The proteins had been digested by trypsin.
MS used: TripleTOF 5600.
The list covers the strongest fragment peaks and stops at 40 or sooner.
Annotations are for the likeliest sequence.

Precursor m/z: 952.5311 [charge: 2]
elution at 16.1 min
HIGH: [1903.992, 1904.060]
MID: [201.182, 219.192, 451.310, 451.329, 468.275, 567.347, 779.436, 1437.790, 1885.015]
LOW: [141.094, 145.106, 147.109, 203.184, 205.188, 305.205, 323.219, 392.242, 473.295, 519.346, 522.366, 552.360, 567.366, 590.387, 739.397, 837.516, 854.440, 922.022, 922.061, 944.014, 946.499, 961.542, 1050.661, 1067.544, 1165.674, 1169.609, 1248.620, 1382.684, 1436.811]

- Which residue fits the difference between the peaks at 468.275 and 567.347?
  The two peaks differ by 99.072; this matches valine (V), residue mass 99.068.

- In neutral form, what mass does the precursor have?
  1903.048 Da, i.e. (m/z − 1.00728) × 2.

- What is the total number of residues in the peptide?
  Its length is 12 residues.

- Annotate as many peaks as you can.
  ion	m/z
y1 +K[iTRAQ8plex]	451.310
y7	1050.661
y8 +D	1165.674
y11 +VGD	1436.811
b1 +[iTRAQ8plex]-Y	468.275
b2 +V	567.347
b4 +GD	739.397
b7 +DVN	1067.544
b10 +TTL	1382.684
precursor-NH3^2+	944.014
precursor	1904.060

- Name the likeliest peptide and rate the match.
  [iTRAQ8plex]-YVGDDVNTTLAK[iTRAQ8plex]
Certainty: confident

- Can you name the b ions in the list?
  b1, b2, b4, b7 and b10.

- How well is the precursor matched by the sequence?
  theoretical_mz=952.5329; error=-1.9 ppm.

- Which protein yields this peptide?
  Annexin (AnnAh2, A0A0F7CUC1), residues 160 to 171 (not unique: other genes encoding it, 1).

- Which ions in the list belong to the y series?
  y1, y7, y8 and y11.